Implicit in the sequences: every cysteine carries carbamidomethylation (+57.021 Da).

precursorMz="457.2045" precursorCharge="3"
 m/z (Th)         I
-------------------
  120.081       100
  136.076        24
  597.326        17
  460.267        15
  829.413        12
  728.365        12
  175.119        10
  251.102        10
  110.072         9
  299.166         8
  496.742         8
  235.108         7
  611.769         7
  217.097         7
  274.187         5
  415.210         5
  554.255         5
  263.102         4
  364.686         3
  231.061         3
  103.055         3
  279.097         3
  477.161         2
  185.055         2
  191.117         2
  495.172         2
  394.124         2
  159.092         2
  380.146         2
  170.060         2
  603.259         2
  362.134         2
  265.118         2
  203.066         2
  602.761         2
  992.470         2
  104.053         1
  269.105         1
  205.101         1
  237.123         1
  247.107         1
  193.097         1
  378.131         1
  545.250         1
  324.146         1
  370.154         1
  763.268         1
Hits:
1) FDDYTMHWVR | 0.99
Elemental formula: C63H84N16O17S
Calculated mass: 1368.5921 Da
Matched intensity: 93%
Bonds covered: 9 of 9
From protein: Immunoglobulin heavy variable 3-43 (IGHV3-43, A0A0B4J1X8)
Organism: Homo sapiens
Measured neutral mass: 1368.592 Da
Residues the ladder does not order: none
Identified fragments: M immonium 104.053, H immonium 110.072, F immonium 120.081, Y immonium 136.076, W immonium 159.092, y1 175.119, DD-CO internal 203.066, DD internal 231.061, a2 235.108, YT-CO internal 237.123, YT-H2O internal 247.107, DY-CO internal 251.102, b2 263.102, YT internal 265.118, MH internal 269.105, y2 274.187, DY internal 279.097, y4^2+ 299.166, HW internal 324.146, DYT-H2O internal 362.134, y5^2+ 364.686, TMH internal 370.154, b3 378.131, DYT internal 380.146, DDY internal 394.124, y6^2+ 415.210, y3 460.267, DDYT internal 495.172, y7^2+ 496.742, y8-H2O^2+ 545.250, y8^2+ 554.255, y4 597.326, y9-H2O^2+ 602.761, y9-NH3^2+ 603.259, y9^2+ 611.769, y5 728.365, y6 829.413, y7 992.470

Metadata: Sample: Homo sapiens. Recorded for this sample: material: serum antibodies; extract: desmoglein affinity column unbound fraction; method: LC-MS/MS, Q Exactive Plus. The fragmentation method was HCD.